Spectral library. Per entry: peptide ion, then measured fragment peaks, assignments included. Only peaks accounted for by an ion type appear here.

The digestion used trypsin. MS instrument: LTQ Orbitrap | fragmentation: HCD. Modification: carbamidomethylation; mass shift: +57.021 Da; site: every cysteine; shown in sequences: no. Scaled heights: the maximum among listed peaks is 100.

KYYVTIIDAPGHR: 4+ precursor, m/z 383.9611
m/z 175.12 | i 100.0 | ion y1 / m/z 136.08 | i 88.8 | ion Imm-Y / m/z 652.33 | i 37.1 | ion y6 / m/z 466.25 | i 35.6 | ion y4 / m/z 233.63 | i 28.5 | ion y4++ / m/z 537.29 | i 23.8 | ion y5 /
m/z 158.09 | i 12.3 | ion y1-NH3 / m/z 369.20 | i 10.2 | ion y3 / m/z 455.23 | i 8.8 | ion b3 / m/z 269.15 | i 8.5 | ion y5++ / m/z 437.22 | i 8.0 | ion b3-H2O / m/z 655.34 | i 7.8 | ion b5 /
m/z 765.39 | i 7.3 | ion y7
Posterior probability: 0.99

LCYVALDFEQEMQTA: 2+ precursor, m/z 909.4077
m/z 274.12 | i 100.0 | ion b2 / m/z 437.19 | i 60.6 | ion b3 / m/z 191.10 | i 59.7 | ion y2 / m/z 136.08 | i 49.3 | ion Imm-Y / m/z 301.15 | i 33.1 | ion y3-H2O / m/z 258.11 | i 29.9 | ion internal EQ /
m/z 607.29 | i 29.6 | ion b5 / m/z 260.11 | i 29.0 | ion internal MQ / m/z 423.17 | i 27.2 | ion internal CYV / m/z 835.40 | i 20.9 | ion b7 / m/z 120.08 | i 20.6 | ion Imm-F / m/z 494.21 | i 19.9 | ion internal CYVA /
m/z 720.39 | i 19.8 | ion b6 / m/z 536.25 | i 18.0 | ion b4 / m/z 324.10 | i 15.8 | ion internal CY / m/z 389.15 | i 14.7 | ion internal QEM / m/z 579.30 | i 13.0 | ion a5 / m/z 319.16 | i 13.0 | ion y3 /
m/z 240.10 | i 12.5 | ion internal EQ-H2O / m/z 361.15 | i 12.3 | ion internal MQT / m/z 246.13 | i 12.1 | ion a2 / m/z 392.15 | i 11.3 | ion internal DFE / m/z 369.14 | i 11.3 | ion internal EQE-H2O / m/z 230.11 | i 10.9 | ion internal QT /
m/z 1368.63 | i 10.0 | ion b11 / m/z 212.10 | i 9.9 | ion internal QT-H2O / m/z 302.14 | i 9.6 | ion y3-NH3 / m/z 334.18 | i 9.5 | ion internal YVA / m/z 405.18 | i 9.0 | ion internal FEQ / m/z 296.11 | i 8.9 | ion internal CY-CO /
m/z 173.09 | i 8.9 | ion y2-H2O / m/z 387.15 | i 8.9 | ion internal EQE / m/z 520.21 | i 8.8 | ion internal DFEQ / m/z 534.22 | i 8.4 | ion internal FEQE / m/z 300.16 | i 8.2 | ion internal ALD / m/z 133.04 | i 7.9 | ion Imm-C(cam) /
m/z 692.38 | i 7.8 | ion a6 / m/z 982.47 | i 7.4 | ion b8 / m/z 263.10 | i 7.2 | ion internal DF / m/z 1111.53 | i 7.0 | ion b9
Posterior probability: 0.99

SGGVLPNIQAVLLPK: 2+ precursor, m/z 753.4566
m/z 1092.68 | i 100.0 | ion y10 / m/z 301.15 | i 82.8 | ion b4 / m/z 273.16 | i 75.6 | ion a4 / m/z 202.08 | i 40.4 | ion b3 / m/z 244.17 | i 38.3 | ion y2 / m/z 546.84 | i 33.8 | ion y10++ /
m/z 386.24 | i 23.9 | ion a5 / m/z 623.35 | i 20.0 | ion internal PNIQAV / m/z 129.10 | i 17.9 | ion y1-H2O / m/z 183.15 | i 17.5 | ion internal LP-CO / m/z 212.10 | i 14.5 | ion internal PN / m/z 414.24 | i 14.3 | ion b5 /
m/z 524.28 | i 13.4 | ion internal PNIQA / m/z 1205.77 | i 13.0 | ion y11 / m/z 768.50 | i 12.4 | ion y7 / m/z 453.25 | i 12.1 | ion internal PNIQ / m/z 325.19 | i 10.8 | ion internal LPN / m/z 396.22 | i 10.3 | ion b5-H2O /
m/z 147.11 | i 9.9 | ion y1 / m/z 283.14 | i 8.8 | ion b4-H2O / m/z 995.63 | i 8.5 | ion y9 / m/z 211.14 | i 8.2 | ion internal LP / m/z 640.44 | i 8.2 | ion y6 / m/z 603.39 | i 7.7 | ion y11++ /
m/z 171.11 | i 7.0 | ion internal AV / m/z 470.34 | i 6.8 | ion y4 / m/z 881.58 | i 6.7 | ion y8 / m/z 357.25 | i 6.5 | ion y3 / m/z 214.12 | i 5.4 | ion internal GGV / m/z 226.16 | i 5.1 | ion y2-H2O /
m/z 228.14 | i 5.0 | ion internal NI
Posterior probability: 0.99